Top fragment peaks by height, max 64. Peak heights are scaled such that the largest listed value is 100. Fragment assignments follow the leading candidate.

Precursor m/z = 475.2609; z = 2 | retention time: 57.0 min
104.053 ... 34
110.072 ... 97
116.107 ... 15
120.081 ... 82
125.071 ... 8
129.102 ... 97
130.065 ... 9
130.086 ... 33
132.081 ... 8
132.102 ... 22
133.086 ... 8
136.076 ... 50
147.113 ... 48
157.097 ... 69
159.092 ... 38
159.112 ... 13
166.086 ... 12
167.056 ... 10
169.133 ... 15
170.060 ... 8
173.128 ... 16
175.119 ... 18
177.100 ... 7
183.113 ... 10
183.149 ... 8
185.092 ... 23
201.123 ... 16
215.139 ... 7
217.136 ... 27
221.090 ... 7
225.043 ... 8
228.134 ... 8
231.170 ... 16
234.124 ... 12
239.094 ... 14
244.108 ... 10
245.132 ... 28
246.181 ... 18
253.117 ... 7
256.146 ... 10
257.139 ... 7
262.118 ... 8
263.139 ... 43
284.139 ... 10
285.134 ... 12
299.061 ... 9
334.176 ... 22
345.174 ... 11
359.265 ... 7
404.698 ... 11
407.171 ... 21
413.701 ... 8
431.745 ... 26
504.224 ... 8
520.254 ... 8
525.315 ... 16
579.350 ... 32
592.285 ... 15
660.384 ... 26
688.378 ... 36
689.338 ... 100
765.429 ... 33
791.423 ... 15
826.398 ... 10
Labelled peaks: 129.102 = y1-H2O, 130.086 = y1-NH3, 136.076 = imm Y, 147.113 = y1, 157.097 = a2, 159.092 = imm W, 185.092 = b2, 246.181 = y2, 334.176 = internal-GYL, 359.265 = y3, 407.171 = internal-WGY, 431.745 = y7^2, 504.224 = internal-PWGY, 520.254 = internal-WGYL, 579.350 = y5, 765.429 = y6
Top candidate: SPWGYLVK
Probability: 0.99
Alternative assignments: none
Molecular formula: C47H68N10O11 | Calculated monoisotopic mass: 948.5069 Da | Error: +0.4 ppm | Intensity explained: 37% | Backbone bonds with an ion: 6 of 7 | Residues whose order the peaks leave open: G4-Y5

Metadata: The biological material was derived from Drosophila melanogaster. Protease used: trypsin. Precursors were fragmented using HCD; instrument: Q Exactive.